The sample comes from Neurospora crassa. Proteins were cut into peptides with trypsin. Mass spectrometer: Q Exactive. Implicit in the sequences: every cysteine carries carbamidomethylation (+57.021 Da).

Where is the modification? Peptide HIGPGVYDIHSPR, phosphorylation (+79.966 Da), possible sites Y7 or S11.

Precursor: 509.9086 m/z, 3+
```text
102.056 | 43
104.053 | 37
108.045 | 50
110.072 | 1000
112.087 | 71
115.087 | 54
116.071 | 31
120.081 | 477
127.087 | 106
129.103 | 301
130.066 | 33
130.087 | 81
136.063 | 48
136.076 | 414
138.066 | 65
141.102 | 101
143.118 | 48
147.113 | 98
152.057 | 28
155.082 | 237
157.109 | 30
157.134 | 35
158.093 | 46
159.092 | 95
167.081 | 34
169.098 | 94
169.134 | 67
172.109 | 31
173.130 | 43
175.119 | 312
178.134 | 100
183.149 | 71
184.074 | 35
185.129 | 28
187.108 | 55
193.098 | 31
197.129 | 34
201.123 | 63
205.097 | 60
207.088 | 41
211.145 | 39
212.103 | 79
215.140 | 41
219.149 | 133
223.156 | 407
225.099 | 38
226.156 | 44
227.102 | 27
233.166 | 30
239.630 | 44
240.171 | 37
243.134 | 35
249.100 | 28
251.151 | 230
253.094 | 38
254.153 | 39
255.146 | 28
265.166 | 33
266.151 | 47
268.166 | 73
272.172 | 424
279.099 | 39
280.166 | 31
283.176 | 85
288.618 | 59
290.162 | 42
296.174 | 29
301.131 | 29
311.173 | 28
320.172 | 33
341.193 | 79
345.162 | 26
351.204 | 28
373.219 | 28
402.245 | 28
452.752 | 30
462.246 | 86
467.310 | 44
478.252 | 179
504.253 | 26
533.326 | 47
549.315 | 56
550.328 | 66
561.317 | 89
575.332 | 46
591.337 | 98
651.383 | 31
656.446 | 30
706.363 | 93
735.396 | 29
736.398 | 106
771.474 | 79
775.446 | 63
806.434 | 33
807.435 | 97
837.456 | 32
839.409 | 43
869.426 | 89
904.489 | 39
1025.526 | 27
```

The modification is on S11: HIGPGVYDIHS(ph)PR. ion(s): y4^2+ at 288.618, y5^2+ at 345.162 and b8 at 839.409 | fits: S11 | does not fit: Y7.

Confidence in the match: secure
Assignments:
175.119,y1
272.172,y2
288.618,y4^2+
345.162,y5^2+
251.151,b2
462.246,b5
561.317,b6
839.409,b8
157.109,y1-H2O
158.093,y1-NH3
255.146,y2-NH3
341.193,y3-H3PO4
478.252,y4-H3PO4
239.630,y4-H3PO4^2+
591.337,y5-H3PO4
296.174,y5-H3PO4^2+
869.426,y7-H3PO4
1025.526,y9-H3PO4
290.162,b3-H2O
706.363,b7-H2O
223.156,a2
127.087,int(GP-CO)
155.082,int(GP)
212.103,int(GPG)
268.166,int(IGP)
279.099,int(YD)
311.173,int(GPGV)
110.072,imm. H
112.087,imm. R-NH3
136.076,imm. Y